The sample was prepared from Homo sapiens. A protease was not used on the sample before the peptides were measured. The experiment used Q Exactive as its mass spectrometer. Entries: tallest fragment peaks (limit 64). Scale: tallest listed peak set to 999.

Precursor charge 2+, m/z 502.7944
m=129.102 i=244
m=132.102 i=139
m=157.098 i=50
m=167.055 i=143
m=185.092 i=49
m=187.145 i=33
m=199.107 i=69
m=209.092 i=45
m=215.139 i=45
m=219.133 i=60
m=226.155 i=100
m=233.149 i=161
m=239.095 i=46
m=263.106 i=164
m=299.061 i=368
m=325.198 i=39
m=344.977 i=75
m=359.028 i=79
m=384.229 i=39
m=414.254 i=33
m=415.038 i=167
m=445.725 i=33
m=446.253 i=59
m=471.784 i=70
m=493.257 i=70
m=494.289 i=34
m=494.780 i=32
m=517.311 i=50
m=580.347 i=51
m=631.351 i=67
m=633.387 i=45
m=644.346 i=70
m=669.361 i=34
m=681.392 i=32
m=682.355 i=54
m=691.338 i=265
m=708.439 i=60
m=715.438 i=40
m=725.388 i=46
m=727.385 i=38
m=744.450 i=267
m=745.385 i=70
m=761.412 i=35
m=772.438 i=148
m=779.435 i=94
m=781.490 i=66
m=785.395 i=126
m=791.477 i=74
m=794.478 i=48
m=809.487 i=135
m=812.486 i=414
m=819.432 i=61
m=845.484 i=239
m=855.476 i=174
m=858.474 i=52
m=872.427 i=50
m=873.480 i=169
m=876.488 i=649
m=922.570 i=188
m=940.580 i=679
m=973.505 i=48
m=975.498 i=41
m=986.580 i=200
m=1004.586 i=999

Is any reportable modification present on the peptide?
Yes, list oxidation on M6.

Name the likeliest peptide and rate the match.
* KPGTKM[+15.9949]LTL (confident)

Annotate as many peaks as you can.
132.10  y1
215.14  y2-H2O
226.16  b2
233.15  y2
384.23  b4
644.35  PGTKM[+15.9949]L internal
708.44  b7-CH4SO
715.44  y7-CH4SO
772.44  b7
779.44  y7
809.49  b8-CH4SO
812.49  y8-CH4SO
855.48  b8-H2O
858.47  y8-H2O
873.48  b8
876.49  y8
1004.59  parent

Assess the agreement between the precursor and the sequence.
The calculated m/z comes out at 502.7941, for an error of +0.6 ppm.

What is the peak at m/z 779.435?
The peak at m/z 779.435 belongs to y7, i.e. the last 7 residues (GTKMLTL), charge 1+.